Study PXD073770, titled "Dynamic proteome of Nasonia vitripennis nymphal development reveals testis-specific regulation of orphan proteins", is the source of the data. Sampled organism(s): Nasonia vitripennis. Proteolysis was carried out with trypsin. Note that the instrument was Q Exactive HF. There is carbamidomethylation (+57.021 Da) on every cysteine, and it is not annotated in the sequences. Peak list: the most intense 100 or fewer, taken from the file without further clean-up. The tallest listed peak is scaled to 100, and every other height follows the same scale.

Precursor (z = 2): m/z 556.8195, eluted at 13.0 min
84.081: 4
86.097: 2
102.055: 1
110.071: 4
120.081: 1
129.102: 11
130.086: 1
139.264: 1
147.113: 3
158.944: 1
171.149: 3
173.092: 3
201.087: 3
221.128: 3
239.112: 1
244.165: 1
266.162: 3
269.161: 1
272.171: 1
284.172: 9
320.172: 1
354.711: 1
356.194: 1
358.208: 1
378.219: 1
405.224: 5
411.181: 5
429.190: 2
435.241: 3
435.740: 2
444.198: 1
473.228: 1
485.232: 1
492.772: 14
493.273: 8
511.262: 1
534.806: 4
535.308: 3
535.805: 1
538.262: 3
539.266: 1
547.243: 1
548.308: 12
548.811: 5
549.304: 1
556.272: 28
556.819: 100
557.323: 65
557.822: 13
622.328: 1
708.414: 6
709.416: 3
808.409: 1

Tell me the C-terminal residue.
K (lysine).

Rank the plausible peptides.
TFRPPRNPK - 99%

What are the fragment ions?
- 147.113: y1
- 244.165: y2
- 358.208: y3
- 708.414: y6
- 354.711: y6 2+
- 405.224: b3
- 378.219: b6 2+
- 435.241: b7 2+
- 129.102: y1-H2O
- 130.086: y1-NH3
- 221.128: a2
- 548.308: precursor-NH3 2+
- 556.819: precursor 2+
- 84.081: immonium K-NH3
- 120.081: immonium F
- 435.740: b7 2+ 13C
- 548.811: precursor-NH3 2+ 13C
- 557.323: precursor 2+ 13C
- 557.822: precursor 2+ 13C2
- 709.416: y6 13C

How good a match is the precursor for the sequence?
The m/z should be 556.8198 in theory, so the error is -0.6 ppm.

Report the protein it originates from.
Large ribosomal subunit protein uL23 N-terminal domain-containing protein (100119686, A0A7M7M2D1), residues 142 to 150.

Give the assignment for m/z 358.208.
Peak m/z 358.208 -> y3: the last 3 residues (NPK), charge 1+.